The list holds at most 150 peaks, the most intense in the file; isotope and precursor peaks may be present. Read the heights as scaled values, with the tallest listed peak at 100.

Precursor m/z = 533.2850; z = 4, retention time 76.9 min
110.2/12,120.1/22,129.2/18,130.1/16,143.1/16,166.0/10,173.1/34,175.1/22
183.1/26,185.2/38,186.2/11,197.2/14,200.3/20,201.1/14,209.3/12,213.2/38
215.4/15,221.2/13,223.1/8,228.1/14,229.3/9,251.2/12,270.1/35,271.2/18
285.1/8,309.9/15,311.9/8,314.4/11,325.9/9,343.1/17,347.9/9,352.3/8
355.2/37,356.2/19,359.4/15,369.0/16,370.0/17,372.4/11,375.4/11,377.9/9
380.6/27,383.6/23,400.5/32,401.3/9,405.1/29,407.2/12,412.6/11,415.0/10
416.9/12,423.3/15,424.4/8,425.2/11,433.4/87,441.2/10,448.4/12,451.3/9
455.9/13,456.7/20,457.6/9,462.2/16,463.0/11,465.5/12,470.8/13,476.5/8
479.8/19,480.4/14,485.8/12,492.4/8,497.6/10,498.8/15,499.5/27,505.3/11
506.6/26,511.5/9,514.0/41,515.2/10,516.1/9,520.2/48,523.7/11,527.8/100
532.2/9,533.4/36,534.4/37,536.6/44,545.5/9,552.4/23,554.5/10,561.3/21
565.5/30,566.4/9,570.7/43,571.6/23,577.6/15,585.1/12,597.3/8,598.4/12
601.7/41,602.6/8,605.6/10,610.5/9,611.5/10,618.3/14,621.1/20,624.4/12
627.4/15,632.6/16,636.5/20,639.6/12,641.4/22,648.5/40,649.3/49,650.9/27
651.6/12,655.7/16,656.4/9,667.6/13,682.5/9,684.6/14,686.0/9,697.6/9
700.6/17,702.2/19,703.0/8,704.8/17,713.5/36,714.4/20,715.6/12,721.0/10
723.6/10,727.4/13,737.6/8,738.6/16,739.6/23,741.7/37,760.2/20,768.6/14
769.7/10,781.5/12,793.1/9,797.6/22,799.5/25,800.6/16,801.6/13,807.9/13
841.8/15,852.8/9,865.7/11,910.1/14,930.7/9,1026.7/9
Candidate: HATIEPATHLPLAQLHFFS, probability 0.99
Precursor error: +2.4 ppm; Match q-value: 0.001; From protein: Urease subunit alpha (ureC, A0A1S1P8W5); Observed mass: 2129.111 Da
Peak annotations:
ion	m/z
imm(F)	120.1
y3	400.5
y3 13C	401.3
b4	423.3
b9 2+	479.8
b10 2+	536.6
b5	552.4
b11 2+	585.1
b6	649.3
y11 2+	655.7
y13 2+	741.7
b15 2+	797.6

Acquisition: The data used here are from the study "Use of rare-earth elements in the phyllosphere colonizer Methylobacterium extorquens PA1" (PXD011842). Sampled organism(s): Methylorubrum extorquens PA1. The sample: strain: PA1; material: bacterial cells. Digested with trypsin. Instrument: Orbitrap Fusion (fragmentation by HCD). Expect fragment mass errors of up to 0.5 m/z.